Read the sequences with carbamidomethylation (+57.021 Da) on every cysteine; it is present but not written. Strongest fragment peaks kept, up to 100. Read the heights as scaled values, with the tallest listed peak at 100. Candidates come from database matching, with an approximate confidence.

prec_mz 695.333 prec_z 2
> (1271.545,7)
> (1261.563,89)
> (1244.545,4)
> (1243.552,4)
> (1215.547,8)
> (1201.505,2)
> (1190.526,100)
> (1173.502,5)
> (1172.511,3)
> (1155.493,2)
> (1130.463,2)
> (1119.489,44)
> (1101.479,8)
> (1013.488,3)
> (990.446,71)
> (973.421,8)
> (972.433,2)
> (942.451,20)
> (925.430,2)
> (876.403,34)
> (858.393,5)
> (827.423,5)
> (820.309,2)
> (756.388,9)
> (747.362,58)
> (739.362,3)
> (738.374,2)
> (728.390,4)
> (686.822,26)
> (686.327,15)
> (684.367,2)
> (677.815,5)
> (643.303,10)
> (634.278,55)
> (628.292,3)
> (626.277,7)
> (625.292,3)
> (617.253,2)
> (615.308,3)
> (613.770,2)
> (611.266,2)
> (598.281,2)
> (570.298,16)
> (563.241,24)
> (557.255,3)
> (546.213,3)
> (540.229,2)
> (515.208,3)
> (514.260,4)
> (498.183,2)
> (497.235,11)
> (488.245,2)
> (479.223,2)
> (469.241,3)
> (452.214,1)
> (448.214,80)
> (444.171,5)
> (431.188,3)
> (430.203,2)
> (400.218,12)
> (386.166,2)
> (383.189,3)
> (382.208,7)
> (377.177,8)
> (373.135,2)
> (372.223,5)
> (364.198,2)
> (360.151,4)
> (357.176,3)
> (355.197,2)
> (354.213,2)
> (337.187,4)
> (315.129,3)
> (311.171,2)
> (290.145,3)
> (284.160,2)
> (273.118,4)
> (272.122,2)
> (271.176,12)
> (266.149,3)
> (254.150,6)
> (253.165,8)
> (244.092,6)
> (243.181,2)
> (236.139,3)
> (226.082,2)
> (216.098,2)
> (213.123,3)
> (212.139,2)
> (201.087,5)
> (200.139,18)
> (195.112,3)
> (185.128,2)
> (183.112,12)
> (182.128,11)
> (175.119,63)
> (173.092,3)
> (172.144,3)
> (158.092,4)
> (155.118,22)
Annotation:
- y1+ +R, 175.119
- y2+ +D, 290.145
- y3+ +S, 377.177
- y4+ +A, 448.214
- y5+ +D, 563.241
- y6+ +A, 634.278
- y7+ +L, 747.362
- y8+ +E, 876.403
- y9+ +N, 990.446
- y10+ +E, 1119.489
- y11+ +A, 1190.526
- y12+ +A, 1261.563
- b2+ +KA, 200.139
- b3+ +A, 271.176
- b4+ +E, 400.218
- b5+ +N, 514.260
- b6+ +E, 643.303
- b7+ +L, 756.388
- b8+ +A, 827.423
- b9+ +D, 942.451
- b10+ +A, 1013.488
- b12+ +SD, 1215.547
- y1-NH3+, 158.092
- y2-NH3+, 273.118
- y3-NH3+, 360.151
- y4-H2O+, 430.203
- y4-NH3+, 431.188
- y5-NH3+, 546.213
- y6-NH3+, 617.253
- y8-H2O+, 858.393
- y9-H2O+, 972.433
- y9-NH3+, 973.421
- y10-H2O+, 1101.479
- y11-H2O+, 1172.511
- y11-NH3+, 1173.502
- y12-H2O+, 1243.552
- y12-NH3+, 1244.545
- b2-H2O+, 182.128
- b2-NH3+, 183.112
- b3-H2O+, 253.165
- b3-NH3+, 254.150
- b4-H2O+, 382.208
- b4-NH3+, 383.189
- b5-NH3+, 497.235
- b6-H2O+, 625.292
- b6-NH3+, 626.277
- b7-H2O+, 738.374
- b7-NH3+, 739.362
- b9-NH3+, 925.430
- a2+, 172.144
- a3+, 243.181
- a4+, 372.223
- a6+, 615.308
- a7+, 728.390
- precursor-H2O++, 686.327
- precursor-NH3++, 686.822
- internal AE-CO, 173.092
- internal LA, 185.128
- internal AE, 201.087
- internal EN-CO, 216.098
- internal EN-H2O, 226.082
- internal EN, 244.092
- internal AAE, 272.122
- internal AEN, 315.129
- internal NEL, 357.176
- internal ENE, 373.135
- internal AAEN, 386.166
- internal AENE, 444.171
Sequences that fit: {"KAAENELADASDR": "99%"}
Modifications: none
Formula: C55H92N18O24
Monoisotopic mass: 1388.6532 Da
Cleavages seen: 12 of 12
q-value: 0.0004

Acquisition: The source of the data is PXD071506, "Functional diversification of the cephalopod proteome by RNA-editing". The study's record names Homo sapiens and Doryteuthis pealeii. Digestion of the proteins employed trypsin. Fragmentation by HCD; spectra measured on Orbitrap Exploris 480.